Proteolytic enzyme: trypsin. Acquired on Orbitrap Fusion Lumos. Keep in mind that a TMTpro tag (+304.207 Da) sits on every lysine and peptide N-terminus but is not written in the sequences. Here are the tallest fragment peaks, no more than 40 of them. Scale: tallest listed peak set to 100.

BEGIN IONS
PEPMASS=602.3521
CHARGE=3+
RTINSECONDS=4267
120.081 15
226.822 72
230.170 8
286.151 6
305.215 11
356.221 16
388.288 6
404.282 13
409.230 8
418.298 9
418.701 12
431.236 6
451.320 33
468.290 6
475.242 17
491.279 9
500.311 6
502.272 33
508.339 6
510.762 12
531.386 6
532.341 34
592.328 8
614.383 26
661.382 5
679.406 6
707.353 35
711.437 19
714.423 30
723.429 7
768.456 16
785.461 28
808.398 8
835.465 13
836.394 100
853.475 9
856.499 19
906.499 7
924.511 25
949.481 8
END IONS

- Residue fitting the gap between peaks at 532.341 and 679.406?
  Between the peaks lies a gap of 147.065, matching phenylalanine (F), for which the residue mass is 147.068.

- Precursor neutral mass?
  Using (m/z − 1.00728) × 3, the mass is 1804.034 Da.

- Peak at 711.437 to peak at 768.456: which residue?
  Gap of 57.019 observed, consistent with residue mass 57.021 for glycine (G).

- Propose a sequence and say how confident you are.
  VQFSSAIGPYK
Match confidence: confident, 99%
Other contenders: -

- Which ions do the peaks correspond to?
  120.081 (imm F) | 305.215 (whole tag) | 356.221 (y(3)^2) | 404.282 (b(1)) | 451.320 (y(1)) | 532.341 (b(2)) | 614.383 (y(2)) | 679.406 (b(3)) | 711.437 (y(3)) | 768.456 (y(4)) | 835.465 (b(5)-H2O) | 853.475 (b(5)) | 906.499 (b(6)-H2O) | 924.511 (b(6))
Likely interfering peptide: GETDELAALVAQQR (3+), giving 431.236 (y(3)) | 491.279 (b(2)) | 502.272 (y(4)) | 592.328 (b(3)) | 707.353 (b(4)) | 714.423 (y(6)) | 785.461 (y(7)) | 836.394 (b(5)) | 856.499 (y(8)) | 949.481 (b(6))